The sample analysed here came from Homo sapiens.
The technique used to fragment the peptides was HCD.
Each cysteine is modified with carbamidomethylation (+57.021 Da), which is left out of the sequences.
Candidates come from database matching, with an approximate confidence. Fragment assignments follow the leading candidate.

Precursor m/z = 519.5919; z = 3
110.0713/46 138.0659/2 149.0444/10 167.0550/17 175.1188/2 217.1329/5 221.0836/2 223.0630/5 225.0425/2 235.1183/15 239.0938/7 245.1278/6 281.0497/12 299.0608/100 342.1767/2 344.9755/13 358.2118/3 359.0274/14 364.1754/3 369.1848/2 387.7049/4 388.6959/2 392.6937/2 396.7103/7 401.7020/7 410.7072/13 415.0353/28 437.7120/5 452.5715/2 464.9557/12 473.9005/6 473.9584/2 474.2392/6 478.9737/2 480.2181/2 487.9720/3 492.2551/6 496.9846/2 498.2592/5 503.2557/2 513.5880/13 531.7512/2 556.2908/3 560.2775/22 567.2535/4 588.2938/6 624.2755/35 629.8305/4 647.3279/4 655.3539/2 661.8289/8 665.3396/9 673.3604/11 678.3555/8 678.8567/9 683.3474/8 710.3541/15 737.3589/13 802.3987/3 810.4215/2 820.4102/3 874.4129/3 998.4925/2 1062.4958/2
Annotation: y1 +R at 175.1188; y4 +SM[Oxidation]A at 480.2181; y5 +S at 567.2535; y6 +G at 624.2755; y7 +L at 737.3589; y7(2+) at 369.1848; y8 +H at 874.4129; y8(2+) at 437.7120; y10 +ST at 1062.4958; y10(2+) at 531.7512; y11(2+) +L at 588.2938; y12(2+) +F at 661.8289; y13(2+) +P at 710.3541; b2 +HP at 235.1183; b6 at 683.3474; b6(2+) at 342.1767; b7 +H at 820.4102; b7(2+) at 410.7072; y5-CH4SO at 503.2557; y6-CH4SO at 560.2775; y7-CH4SO at 673.3604; y8-CH4SO at 810.4215; y10-CH4SO at 998.4925; y11-CH4SO(2+) at 556.2908; y12-CH4SO(2+) at 629.8305; y13-CH4SO(2+) at 678.3555; b3-H2O at 364.1754; b6-H2O at 665.3396; b7-H2O at 802.3987; b7-H2O(2+) at 401.7020; a6 at 655.3539; precursor-CH4SO(3+) at 498.2592; precursor-H2O(3+) at 513.5880; PFL internal at 358.2118; Imm-H at 110.0713; y13-CH4SO(2+) 13C at 678.8567
Top candidate: HPFLSTHLGSSM[Oxidation]AR - secure
Mods: oxidation on M12
Elemental formula: C67H105N21O20S
Calculated monoisotopic mass: 1555.7565 Da
Mass error: -1.7 ppm
Matched intensity: 51%
Cleavages seen: 10 of 13
Protein: Protein phosphatase 1 regulatory inhibitor subunit 16B (PPP1R16B, Q96T49)
Measured neutral mass: 1555.754 Da